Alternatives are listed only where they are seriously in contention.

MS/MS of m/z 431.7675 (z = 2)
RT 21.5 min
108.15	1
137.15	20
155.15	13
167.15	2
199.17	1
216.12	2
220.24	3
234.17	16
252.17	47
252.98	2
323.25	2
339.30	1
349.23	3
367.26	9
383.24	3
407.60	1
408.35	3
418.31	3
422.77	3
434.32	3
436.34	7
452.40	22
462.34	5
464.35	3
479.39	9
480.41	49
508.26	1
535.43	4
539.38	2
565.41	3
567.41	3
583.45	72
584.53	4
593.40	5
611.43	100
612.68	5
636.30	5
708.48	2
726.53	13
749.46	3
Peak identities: 155.15: y1, 252.17: y2, 383.24: y3, 367.26: b3, 480.41: b4, 611.43: b5, 708.48: b6, 137.15: y1-H2O, 234.17: y2-H2O, 479.39: y4-NH3, 349.23: b3-H2O, 462.34: b4-H2O, 593.40: b5-H2O, 339.30: a3, 452.40: a4, 422.77: precursor-H2O++
Proposed peptides:
* R(+10)VTIMPK(+8) - 99%
Mods: a heavy SILAC label on R1 and a heavy SILAC label on K7
Chemical formula: C25[13C]12H69N5[15N]6O9S
Share of listed intensity explained: 68%
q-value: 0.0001

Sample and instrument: The sample derives from Homo sapiens. Sample conditions: strain: HEK293 Flp-In T-REx; material: whole cell lysate; medium: SILAC DMEM high glucose with 10% dialyzed FBS; time: 72 h after siRNA transfection; silac mix: TRABD siRNA versus non-targeting siRNA. The digest was prepared with trypsin. Fragmentation by HCD; spectra measured on Orbitrap Ascend. Fragment masses are of low resolution, good to about 0.5 m/z.